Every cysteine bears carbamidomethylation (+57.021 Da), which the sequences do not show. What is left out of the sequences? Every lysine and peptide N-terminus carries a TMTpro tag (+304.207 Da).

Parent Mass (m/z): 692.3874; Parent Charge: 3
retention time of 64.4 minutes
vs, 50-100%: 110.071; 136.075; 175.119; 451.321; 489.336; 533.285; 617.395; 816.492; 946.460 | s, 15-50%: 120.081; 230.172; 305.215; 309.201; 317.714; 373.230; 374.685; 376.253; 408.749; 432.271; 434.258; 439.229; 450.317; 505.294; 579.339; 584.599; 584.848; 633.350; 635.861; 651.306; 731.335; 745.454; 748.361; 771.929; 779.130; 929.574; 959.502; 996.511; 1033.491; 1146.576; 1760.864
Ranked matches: {"ALQQALLSPTPPDYTR": "near certain, 99%"}
Chemical formula: C87[13C]7H152N22[15N]2O28 | Share of listed intensity explained: 46% | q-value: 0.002 | Species: Homo sapiens | Precursor neutral mass: 2074.140 Da | Termini: one end was not made by the enzyme | Order taken from the database: P9-T10, P12-D13, Y14-T15
What each peak is:
136.075 Y immonium
175.119 y1
305.215 tag ion
374.685 y6 2+
376.253 b1
439.229 y3
489.336 b2
617.395 b3
651.306 y5
731.335 y6-NH3
745.454 b4
748.361 y6
816.492 b5
929.574 b6
946.460 y8
1033.491 y9
1146.576 y10

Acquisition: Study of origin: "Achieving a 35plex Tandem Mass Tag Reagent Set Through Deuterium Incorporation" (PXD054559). The sample comes from Homo sapiens. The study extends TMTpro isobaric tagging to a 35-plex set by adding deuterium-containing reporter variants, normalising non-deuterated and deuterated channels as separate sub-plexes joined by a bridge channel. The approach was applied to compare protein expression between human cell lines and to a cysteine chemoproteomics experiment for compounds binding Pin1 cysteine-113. Experimental condition: material: cells. Proteins were proteolysed with trypsin. Fragment ions were generated by HCD.